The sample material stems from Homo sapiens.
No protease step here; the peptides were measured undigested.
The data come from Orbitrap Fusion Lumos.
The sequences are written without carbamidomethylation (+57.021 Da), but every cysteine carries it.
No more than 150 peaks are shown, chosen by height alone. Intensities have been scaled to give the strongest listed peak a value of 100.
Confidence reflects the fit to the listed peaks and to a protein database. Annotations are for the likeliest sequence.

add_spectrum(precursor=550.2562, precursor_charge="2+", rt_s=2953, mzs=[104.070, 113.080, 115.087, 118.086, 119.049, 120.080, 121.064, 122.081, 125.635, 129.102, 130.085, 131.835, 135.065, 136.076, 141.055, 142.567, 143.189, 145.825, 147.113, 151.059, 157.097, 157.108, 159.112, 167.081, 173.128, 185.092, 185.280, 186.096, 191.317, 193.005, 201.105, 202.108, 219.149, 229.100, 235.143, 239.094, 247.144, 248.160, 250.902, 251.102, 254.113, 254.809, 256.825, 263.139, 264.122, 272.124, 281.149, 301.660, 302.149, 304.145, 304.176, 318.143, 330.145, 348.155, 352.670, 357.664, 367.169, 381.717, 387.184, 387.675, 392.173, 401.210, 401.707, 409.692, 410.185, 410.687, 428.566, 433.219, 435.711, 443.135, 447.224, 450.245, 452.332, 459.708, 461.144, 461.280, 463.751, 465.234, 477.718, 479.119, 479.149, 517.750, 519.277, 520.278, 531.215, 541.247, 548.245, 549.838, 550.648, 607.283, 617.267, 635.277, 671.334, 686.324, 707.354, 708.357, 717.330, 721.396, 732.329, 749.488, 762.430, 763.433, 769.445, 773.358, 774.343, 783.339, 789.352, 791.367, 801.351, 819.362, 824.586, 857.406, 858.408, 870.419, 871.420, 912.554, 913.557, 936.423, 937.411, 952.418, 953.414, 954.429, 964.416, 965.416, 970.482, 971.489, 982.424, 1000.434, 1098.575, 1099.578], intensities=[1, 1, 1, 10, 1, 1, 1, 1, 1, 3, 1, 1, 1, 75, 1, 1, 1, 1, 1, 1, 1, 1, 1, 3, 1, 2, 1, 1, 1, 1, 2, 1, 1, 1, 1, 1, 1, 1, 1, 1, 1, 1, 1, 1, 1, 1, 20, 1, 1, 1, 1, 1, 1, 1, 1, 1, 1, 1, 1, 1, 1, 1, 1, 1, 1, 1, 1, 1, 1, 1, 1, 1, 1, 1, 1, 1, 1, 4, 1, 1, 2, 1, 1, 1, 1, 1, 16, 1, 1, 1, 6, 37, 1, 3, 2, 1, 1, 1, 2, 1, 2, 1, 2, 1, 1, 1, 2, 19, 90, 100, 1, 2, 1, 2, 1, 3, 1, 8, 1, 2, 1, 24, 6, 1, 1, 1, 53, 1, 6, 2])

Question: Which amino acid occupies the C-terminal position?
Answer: Valine (V).

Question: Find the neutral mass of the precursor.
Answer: 1098.498 Da; that is (m/z − 1.00728) times 2.

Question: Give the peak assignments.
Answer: 118.086 [y1], 120.080 [immonium F], 136.076 [immonium Y], 157.097 [internal SP-CO], 167.081 [internal SP-H2O], 185.092 [internal SP], 186.096 [internal SP isotope], 251.102 [internal SY], 254.113 [internal SPS-H2O], 263.139 [y2-H2O], 272.124 [internal SPS], 281.149 [y2], 304.176 [b2], 318.143 [b5(2+)], 330.145 [internal PSY-H2O], 348.155 [internal PSY], 357.664 [b6-H2O(2+)], 410.185 [b7(2+)], 410.687 [b7(2+) isotope], 433.219 [b3], 447.224 [y4-H2O], 465.234 [y4], 531.215 [b4-NH3], 541.247 [precursor-H2O(2+)], 548.245 [b4], 607.283 [a5], 617.267 [b5-H2O], 635.277 [b5], 732.329 [b6], 791.367 [a7], 801.351 [b7-H2O], 819.362 [b7], 954.429 [a8], 964.416 [b8-H2O], 965.416 [b8-H2O isotope], 982.424 [b8]

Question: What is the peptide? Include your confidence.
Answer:
1. RFEDSPSYV	secure

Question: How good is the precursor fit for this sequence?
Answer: Calculated m/z 550.2564 implies an error of -0.3 ppm.

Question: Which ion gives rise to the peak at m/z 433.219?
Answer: The peak at m/z 433.219 belongs to b3, i.e. the first 3 residues (RFE), charge 1+.

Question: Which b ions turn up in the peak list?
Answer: b2, b3, b4, b5, b6, b7 and b8.

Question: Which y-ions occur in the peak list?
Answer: y1, y2 and y4.